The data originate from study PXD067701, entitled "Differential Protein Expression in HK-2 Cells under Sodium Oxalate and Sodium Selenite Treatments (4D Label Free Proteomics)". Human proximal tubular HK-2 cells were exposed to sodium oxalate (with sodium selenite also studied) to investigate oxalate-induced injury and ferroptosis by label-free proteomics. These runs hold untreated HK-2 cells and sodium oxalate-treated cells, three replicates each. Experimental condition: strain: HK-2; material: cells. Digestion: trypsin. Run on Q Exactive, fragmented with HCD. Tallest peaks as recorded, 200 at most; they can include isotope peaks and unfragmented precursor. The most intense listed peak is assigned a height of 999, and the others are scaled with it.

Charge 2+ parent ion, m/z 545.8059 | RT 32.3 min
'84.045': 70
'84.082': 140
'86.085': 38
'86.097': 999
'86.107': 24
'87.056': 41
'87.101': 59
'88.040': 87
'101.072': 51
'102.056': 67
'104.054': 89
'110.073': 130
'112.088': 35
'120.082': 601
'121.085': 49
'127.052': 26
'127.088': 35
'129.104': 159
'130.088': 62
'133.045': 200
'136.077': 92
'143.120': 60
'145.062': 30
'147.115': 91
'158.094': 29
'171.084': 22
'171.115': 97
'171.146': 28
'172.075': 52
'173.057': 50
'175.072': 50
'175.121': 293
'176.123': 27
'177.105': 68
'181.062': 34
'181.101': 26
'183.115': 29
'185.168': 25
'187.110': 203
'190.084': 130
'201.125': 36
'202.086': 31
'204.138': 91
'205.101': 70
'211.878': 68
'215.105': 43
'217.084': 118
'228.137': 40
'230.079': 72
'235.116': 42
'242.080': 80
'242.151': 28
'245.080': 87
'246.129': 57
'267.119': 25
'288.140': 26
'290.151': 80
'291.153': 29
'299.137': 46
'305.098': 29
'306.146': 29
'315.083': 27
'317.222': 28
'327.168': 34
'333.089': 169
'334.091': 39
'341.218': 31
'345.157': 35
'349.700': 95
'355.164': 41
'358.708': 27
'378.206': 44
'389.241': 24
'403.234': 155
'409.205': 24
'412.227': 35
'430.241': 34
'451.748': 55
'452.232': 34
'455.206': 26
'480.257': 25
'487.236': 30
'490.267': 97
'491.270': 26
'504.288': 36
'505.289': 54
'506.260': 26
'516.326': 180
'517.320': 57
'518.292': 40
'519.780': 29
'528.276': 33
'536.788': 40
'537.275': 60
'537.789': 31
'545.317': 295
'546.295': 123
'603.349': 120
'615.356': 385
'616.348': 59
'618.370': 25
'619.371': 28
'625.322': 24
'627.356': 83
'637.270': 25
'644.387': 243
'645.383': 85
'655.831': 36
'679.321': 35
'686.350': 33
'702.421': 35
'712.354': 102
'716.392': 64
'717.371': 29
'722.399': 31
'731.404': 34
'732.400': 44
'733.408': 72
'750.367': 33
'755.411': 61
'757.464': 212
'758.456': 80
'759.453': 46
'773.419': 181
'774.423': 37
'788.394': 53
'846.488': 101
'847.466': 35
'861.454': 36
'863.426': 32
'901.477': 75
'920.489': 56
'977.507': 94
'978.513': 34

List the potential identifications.
* LGFGTPSNLGK [0.99]

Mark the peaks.
immonium L/I = 86.097, immonium F = 120.082, y6 = 615.356, y2-NH3 = 187.110, y8 = 773.419, y1-H2O = 129.104, immonium K-NH3 = 84.082, b2 = 171.115, y7-H2O++ = 349.700, y10 = 977.507, y2 = 204.138, y1 = 147.115, y7 = 716.392, y1-NH3 = 130.088, y8-H2O = 755.411, a2 = 143.120, parent-NH3++ = 537.275, immonium L/I isotope = 87.101, y9 = 920.489, y9-H2O++ = 451.748, immonium F isotope = 121.085, int PSN = 299.137, y8-H2O++ = 378.206, immonium N = 87.056, y5 = 518.292, parent-H2O++ = 536.788, y8 isotope = 774.423, y9-NH3++ = 452.232, y10 isotope = 978.513, int FGT = 306.146, y3 = 317.222, y7++ = 358.708, y10-H2O++ = 480.257

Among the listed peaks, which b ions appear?
b2.

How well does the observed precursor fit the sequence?
+14.1 ppm, based on a calculated m/z of 545.7982.

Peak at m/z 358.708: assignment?
m/z 358.708: y7++, the last 7 residues (TPSNLGK), charge 2+.